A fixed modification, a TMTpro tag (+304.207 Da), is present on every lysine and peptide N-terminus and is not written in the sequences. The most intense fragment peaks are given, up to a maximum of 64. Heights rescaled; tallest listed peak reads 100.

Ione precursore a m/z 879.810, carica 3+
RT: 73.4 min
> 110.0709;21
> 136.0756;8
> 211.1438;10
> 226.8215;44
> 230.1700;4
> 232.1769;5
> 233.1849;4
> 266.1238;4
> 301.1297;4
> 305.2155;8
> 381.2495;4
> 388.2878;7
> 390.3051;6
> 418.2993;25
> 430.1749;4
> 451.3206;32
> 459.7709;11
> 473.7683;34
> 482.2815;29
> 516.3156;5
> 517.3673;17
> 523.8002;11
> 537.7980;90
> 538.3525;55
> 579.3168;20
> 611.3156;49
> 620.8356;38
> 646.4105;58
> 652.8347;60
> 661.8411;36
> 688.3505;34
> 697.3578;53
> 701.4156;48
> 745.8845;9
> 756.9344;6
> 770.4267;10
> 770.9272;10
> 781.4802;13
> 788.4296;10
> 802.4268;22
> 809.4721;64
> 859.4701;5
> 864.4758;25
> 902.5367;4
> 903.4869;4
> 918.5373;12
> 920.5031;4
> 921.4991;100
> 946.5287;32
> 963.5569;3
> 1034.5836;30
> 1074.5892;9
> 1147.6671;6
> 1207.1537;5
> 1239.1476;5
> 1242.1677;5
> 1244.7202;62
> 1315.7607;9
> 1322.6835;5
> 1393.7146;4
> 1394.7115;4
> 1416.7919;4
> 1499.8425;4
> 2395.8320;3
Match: LVEYHQM(ox)TAPLIGYYSK
Certainty: secure, 99%
Formula: C110[13C]14H191N23[15N]4O33S
Matched intensity: 81%
Backbone bonds with an ion: 16 of 16
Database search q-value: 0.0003
Peaks accounted for:
110.07: H immonium
136.08: Y immonium
211.14: internal PL
266.12: internal HQ
301.13: internal YH
305.22: tag ion
381.25: internal PLIG
390.31: a1
418.30: b1
430.17: internal EYH
451.32: y1
473.77: b5²⁺
517.37: b2
537.80: b6²⁺
538.35: y2
611.32: b7²⁺
646.41: b3
652.83: b8-H2O²⁺
661.84: b8²⁺
688.35: b9-H2O²⁺
697.36: b9²⁺
701.42: y3
745.88: b10²⁺
781.48: a4
802.43: b11²⁺
809.47: b4
864.48: y4
903.49: y5-H2O
918.54: a5
921.50: y5
946.53: b5
1034.58: y6
1074.59: b6
1147.67: y7
1244.72: y8
1315.76: y9
1322.68: b8
1393.71: b9
1394.71: b9 M+1
1416.79: y10
1499.84: y11-CH4SO

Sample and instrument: The proteins were cleaved with trypsin. Measurements were performed with Orbitrap Fusion Lumos as the instrument.